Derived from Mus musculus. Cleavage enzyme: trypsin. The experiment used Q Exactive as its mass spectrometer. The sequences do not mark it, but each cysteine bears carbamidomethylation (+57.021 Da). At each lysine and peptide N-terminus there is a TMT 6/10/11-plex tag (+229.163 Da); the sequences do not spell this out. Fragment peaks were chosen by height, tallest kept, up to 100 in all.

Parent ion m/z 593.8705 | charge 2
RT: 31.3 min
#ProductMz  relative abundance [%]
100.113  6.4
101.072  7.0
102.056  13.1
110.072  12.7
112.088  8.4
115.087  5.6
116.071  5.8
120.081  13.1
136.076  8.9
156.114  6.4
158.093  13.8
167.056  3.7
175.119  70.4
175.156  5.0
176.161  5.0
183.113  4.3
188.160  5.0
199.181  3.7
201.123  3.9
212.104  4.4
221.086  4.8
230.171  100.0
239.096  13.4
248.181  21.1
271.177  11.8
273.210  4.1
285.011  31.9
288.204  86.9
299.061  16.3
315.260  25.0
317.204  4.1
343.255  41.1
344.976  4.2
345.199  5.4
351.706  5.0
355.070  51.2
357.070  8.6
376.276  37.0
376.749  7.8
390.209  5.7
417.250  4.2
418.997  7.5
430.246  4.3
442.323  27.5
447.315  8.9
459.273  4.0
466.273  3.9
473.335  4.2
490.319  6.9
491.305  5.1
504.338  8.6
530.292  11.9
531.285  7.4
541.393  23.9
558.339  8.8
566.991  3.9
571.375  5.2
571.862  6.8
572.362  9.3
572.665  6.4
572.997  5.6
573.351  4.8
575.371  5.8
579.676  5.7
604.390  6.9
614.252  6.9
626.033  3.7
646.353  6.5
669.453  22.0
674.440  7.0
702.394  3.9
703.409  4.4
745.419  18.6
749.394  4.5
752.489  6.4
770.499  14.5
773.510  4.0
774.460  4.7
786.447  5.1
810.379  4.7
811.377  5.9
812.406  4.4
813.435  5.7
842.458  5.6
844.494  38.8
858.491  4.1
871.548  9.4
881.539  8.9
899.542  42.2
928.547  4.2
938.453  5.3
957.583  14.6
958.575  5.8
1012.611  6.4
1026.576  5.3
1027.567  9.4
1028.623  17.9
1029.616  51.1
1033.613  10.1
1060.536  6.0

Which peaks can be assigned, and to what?
y1 +R at 175.119, y2 +L at 288.204, y3 +E at 417.250, y5 +QT at 646.353, y6 +V at 745.419, y7 +V at 844.494, b1 +I at 343.255, b2 +V at 442.323, b3 +V at 541.393, b4 +Q at 669.453, b5 +T at 770.499, b6 +E at 899.542, y1-NH3 at 158.093, y2-NH3 at 271.177, b5-H2O at 752.489, b6-H2O at 881.539, a1 at 315.260, a6 at 871.548, immonium Q at 101.072, immonium E at 102.056, immonium R-NH3 at 112.088, intact tag at 230.171

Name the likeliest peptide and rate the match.
IVVQTELR 0.99

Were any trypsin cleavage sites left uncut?
No, none.

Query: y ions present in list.
y1, y2, y3, y5, y6 and y7.